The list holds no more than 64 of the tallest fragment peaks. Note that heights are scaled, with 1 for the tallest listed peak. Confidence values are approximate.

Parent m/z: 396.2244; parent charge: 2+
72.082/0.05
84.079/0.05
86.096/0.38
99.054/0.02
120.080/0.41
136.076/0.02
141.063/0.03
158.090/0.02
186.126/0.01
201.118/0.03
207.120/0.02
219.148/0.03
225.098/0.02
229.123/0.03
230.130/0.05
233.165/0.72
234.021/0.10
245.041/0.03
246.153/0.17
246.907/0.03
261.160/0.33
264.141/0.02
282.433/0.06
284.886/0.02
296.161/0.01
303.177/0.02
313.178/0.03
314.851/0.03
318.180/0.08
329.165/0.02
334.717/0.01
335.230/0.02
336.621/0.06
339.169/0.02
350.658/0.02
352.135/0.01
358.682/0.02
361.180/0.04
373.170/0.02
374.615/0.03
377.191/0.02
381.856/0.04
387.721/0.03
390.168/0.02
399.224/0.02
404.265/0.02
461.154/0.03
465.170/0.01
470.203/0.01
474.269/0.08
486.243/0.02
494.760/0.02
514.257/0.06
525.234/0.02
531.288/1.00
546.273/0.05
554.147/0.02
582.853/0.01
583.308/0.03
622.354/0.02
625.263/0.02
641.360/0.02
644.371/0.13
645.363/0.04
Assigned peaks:
immonium L/I	86.096
immonium F	120.080
y1-NH3	158.090
y4-NH3^2	229.123
a2	233.165
y2	246.153
b2	261.160
b3	318.180
y3	361.180
int. LGID	399.224
y4	474.269
y5-NH3	514.257
y5	531.288
y6	644.371
Putative peptide: FLGIDAR, very high
Intensity explained: 72%; Species: Haloferax mediterranei; Precursor neutral mass: 790.434 Da

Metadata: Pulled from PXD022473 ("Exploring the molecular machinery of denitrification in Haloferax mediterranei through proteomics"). The analysed material came from Haloferax mediterranei ATCC 33500. Recorded for this sample: strain: R-4 (ATCC 33500); material: membrane fraction (detergent micelles); genotype: wild type; treatment: anaerobic with 50 mM nitrate (denitrifying); time: 6 days anaerobic incubation; medium: 20% salt water with 0.5% yeast extract; extract: Triton X-100 solubilised membrane proteins; method: reversed-phase peptide LC, positive ESI QTOF, Auto MS/MS. enzyme=trypsin. The experiment used CID for fragmentation.